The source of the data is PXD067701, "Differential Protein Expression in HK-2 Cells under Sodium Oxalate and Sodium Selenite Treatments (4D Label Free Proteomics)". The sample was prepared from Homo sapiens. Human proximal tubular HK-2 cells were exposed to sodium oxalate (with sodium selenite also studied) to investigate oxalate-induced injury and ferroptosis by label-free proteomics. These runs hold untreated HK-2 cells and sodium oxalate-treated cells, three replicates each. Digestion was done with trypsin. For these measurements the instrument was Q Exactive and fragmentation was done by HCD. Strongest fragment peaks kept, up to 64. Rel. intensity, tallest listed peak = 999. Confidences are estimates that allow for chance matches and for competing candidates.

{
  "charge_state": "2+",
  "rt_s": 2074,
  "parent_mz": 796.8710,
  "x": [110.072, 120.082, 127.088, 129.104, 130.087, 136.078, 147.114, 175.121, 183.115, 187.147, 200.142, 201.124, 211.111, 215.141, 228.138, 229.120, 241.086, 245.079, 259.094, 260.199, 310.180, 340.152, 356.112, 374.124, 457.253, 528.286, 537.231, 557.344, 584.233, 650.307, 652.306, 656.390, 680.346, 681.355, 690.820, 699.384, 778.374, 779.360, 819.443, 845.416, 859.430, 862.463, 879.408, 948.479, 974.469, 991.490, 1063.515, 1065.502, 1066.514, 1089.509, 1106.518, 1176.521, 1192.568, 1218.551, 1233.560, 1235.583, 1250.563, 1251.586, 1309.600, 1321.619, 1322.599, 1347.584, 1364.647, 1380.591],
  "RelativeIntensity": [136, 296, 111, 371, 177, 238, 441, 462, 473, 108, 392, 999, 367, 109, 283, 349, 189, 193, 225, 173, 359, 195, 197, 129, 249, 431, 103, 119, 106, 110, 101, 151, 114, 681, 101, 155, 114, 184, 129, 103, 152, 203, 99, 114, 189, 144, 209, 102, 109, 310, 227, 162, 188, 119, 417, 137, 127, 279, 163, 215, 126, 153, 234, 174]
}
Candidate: EVEEDEYK[Carbamyl]AFYK
ID confidence: 0.90
Monoisotopic mass: 1591.7042 Da
Error: +14.6 ppm
Intensity explained: 47%
From protein: Endoplasmin (HSP90B1, P14625)
Residues: 349-360
Species: Homo sapiens
Residues the ladder does not order: E1-V2
Peak annotations: 147.11 = y1+, 310.18 = y2+, 457.25 = y3+, 528.29 = y4+, 699.38 = y5+, 862.46 = y6+, 991.49 = y7+, 1106.52 = y8+, 1235.58 = y9+, 229.12 = b2+, 129.10 = y1-H2O+, 130.09 = y1-NH3+, 845.42 = y6-NH3+, 974.47 = y7-NH3+, 1089.51 = y8-NH3+, 1218.55 = y9-NH3+, 1347.58 = y10-NH3+, 211.11 = b2-H2O+, 340.15 = b3-H2O+, 584.23 = b5-H2O+, 201.12 = a2+, 356.11 = internal-EED-H2O, 374.12 = internal-EED, 120.08 = imm. F, 136.08 = imm. Y